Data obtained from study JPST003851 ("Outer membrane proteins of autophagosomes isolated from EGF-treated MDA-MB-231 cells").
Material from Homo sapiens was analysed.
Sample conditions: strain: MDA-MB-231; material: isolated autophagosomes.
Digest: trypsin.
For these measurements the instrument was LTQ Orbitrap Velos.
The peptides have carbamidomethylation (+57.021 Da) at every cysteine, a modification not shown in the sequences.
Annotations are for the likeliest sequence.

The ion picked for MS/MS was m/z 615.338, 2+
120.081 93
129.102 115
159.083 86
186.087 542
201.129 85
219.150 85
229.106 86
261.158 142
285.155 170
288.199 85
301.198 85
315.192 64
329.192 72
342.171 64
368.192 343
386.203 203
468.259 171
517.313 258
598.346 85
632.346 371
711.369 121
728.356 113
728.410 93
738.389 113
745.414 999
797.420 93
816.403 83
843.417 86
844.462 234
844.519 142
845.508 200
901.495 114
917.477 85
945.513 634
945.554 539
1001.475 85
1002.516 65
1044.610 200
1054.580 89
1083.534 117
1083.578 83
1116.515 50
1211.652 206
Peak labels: 745.414 y6+; 186.087 b2+; 945.554 y8+; 632.346 y5+; 368.192 b4-H2O+; 517.313 y4+; 386.203 b4+; 1044.610 y9+; 285.155 b3+; 288.199 y2+; 598.346 b6+
What it could be:
* ANVTVLDTQIR | confident, 99%
PTMs: none; Theoretical neutral mass: 1228.6776 Da; Share of listed intensity explained: 49%; Cleavages seen: 7 of 10; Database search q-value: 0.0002; Taxon: Homo sapiens; Measured neutral mass: 1228.661 Da; Stretches of unproven order: A1-N2, T8-Q9, I10-R11